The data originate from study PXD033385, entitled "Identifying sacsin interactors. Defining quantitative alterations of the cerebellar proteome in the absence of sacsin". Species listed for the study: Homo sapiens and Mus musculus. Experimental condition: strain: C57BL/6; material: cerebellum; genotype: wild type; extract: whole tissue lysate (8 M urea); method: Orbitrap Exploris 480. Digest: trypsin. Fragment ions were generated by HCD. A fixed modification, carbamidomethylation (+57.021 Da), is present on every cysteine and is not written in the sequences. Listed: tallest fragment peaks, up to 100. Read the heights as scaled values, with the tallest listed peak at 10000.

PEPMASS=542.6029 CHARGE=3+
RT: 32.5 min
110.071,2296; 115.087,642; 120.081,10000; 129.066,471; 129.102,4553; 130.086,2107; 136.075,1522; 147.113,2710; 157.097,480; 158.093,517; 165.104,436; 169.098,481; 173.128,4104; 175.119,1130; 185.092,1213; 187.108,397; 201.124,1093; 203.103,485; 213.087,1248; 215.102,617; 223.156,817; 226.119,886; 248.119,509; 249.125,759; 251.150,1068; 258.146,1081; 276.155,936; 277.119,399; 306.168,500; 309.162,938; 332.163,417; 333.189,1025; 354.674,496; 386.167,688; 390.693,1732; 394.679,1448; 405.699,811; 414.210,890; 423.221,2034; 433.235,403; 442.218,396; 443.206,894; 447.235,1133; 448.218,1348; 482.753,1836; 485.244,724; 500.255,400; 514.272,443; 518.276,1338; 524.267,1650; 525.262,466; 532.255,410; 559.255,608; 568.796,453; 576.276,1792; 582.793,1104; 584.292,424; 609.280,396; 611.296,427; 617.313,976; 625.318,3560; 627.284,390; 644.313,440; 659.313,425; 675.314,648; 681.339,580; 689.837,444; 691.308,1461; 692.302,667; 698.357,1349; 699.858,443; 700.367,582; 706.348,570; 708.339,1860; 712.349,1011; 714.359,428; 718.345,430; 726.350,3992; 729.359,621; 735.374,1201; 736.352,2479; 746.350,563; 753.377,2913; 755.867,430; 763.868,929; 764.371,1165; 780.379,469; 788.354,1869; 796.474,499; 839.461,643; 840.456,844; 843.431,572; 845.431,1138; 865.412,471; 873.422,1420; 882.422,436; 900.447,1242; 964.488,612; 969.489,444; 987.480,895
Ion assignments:
- y(1), 147.113
- y(2), 276.155
- y(3), 423.221
- y(4), 524.267
- y(5), 625.318
- y(6), 753.377
- y(7), 900.447
- y(8), 987.480
- y(12)²⁺, 706.348
- y(13)²⁺, 763.868
- b(2), 215.102
- b(4), 485.244
- b(7), 726.350
- b(8), 873.422
- y(1)-H2O, 129.102
- y(1)-NH3, 130.086
- y(2)-H2O, 258.146
- y(6)-H2O, 735.374
- y(6)-NH3, 736.352
- y(7)-H2O, 882.422
- y(7)-NH3²⁺, 442.218
- b(7)-H2O, 708.339
- b(7)-H2O²⁺, 354.674
- a(2), 187.108
- a(7), 698.357
- immonium F, 120.081
- y(13)²⁺ iso1, 764.371
Proposed peptides:
1. VDRNGPSFQTTFEK: 0.99
Theoretical neutral mass: 1624.7845 Da
Precursor mass error: +1.4 ppm
Source protein: Intermembrane lipid transfer protein VPS13C (Vps13c, Q8BX70)
Protein's organism: Mus musculus
Observed mass: 1624.787 Da